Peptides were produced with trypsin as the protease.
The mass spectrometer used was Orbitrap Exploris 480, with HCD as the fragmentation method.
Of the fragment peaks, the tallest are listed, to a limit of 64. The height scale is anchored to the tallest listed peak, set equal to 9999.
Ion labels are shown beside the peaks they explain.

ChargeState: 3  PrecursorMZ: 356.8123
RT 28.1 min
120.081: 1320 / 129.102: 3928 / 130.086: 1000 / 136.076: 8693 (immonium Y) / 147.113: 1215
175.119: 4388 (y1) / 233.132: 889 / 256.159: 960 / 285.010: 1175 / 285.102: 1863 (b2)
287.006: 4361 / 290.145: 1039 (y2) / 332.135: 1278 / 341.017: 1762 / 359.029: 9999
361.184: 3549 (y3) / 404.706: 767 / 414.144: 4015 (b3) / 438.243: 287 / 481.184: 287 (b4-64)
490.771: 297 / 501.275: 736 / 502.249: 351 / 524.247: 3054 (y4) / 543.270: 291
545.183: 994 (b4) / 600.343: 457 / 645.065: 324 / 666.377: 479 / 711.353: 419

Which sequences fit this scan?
{"HM[Oxidation]EMYADR": "99%"}

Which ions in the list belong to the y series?
y1, y2, y3 and y4.

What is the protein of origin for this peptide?
Acetyl-CoA carboxylase 1 (ACACA, Q13085), residues 2104 to 2111.